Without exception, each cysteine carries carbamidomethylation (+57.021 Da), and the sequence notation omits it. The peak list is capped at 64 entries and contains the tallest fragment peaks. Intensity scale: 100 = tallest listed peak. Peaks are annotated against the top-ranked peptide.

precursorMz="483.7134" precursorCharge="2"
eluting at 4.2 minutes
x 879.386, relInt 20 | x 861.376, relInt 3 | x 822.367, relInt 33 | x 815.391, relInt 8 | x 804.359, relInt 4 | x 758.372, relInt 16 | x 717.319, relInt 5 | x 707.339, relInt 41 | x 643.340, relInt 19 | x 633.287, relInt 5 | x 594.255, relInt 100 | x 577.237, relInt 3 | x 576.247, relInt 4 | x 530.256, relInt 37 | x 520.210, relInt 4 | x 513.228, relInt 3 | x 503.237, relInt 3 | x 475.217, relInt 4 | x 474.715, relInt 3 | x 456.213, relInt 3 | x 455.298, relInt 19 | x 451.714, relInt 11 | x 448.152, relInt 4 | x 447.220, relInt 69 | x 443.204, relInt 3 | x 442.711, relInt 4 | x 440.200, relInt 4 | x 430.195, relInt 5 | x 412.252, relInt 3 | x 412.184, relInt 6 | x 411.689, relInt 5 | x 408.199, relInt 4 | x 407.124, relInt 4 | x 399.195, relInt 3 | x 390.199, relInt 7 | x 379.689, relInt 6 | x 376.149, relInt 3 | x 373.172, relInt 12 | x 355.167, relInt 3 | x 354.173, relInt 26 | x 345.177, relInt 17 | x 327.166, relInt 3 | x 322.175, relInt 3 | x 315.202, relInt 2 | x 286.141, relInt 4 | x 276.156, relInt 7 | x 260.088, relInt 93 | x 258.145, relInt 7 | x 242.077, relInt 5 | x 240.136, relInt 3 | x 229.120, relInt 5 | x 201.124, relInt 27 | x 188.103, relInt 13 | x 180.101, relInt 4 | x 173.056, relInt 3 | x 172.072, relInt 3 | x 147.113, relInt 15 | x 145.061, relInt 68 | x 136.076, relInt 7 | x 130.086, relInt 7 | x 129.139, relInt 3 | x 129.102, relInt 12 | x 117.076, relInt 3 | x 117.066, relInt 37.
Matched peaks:
| m/z | ion |
|---|---|
| 147.113 | y1 +K |
| 276.156 | y2 +E |
| 390.199 | y3 +N |
| 447.220 | y4 +G |
| 594.255 | y5 +M(+15.99) |
| 707.339 | y6 +I |
| 354.173 | y6^2 |
| 822.367 | y7 +D |
| 411.689 | y7^2 |
| 879.386 | y8 +G |
| 440.200 | y8^2 |
| 145.061 | b2 +SG |
| 260.088 | b3 +D |
| 373.172 | b4 +I |
| 520.210 | b5 +M(+15.99) |
| 129.102 | y1-H2O |
| 130.086 | y1-NH3 |
| 258.145 | y2-H2O |
| 430.195 | y4-NH3 |
| 530.256 | y5-CH4SO |
| 576.247 | y5-H2O |
| 643.340 | y6-CH4SO |
| 322.175 | y6-CH4SO^2 |
| 758.372 | y7-CH4SO |
| 804.359 | y7-H2O |
| 379.689 | y7-CH4SO^2 |
| 815.391 | y8-CH4SO |
| 861.376 | y8-H2O |
| 408.199 | y8-CH4SO^2 |
| 242.077 | b3-H2O |
| 513.228 | b6-CH4SO |
| 117.066 | a2 |
| 345.177 | a4 |
| 451.714 | precursor-CH4SO^2 |
| 172.072 | internal GN |
| 173.056 | internal GD |
| 201.124 | internal DI-CO |
| 229.120 | internal DI |
| 286.141 | internal GDI |
| 448.152 | internal M(+15.99)GNE |
Best candidate: SGDIM(+15.99)GNEK
Assignment confidence: 0.99
Elemental formula: C37H63N11O17S
Theoretical neutral mass: 965.4124 Da
Share of listed intensity explained: 87%
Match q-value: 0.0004
Observed mass: 965.412 Da
Order not shown by the fragments: none

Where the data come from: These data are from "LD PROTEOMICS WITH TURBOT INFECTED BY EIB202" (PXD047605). Sample origin: Scophthalmus maximus. Conditions of this sample: material: liver lipid droplets; time: 48 hours post-injection; treatment: PBS injection (control). The peptides result from digestion with trypsin. Instrument: Q Exactive HF, HCD.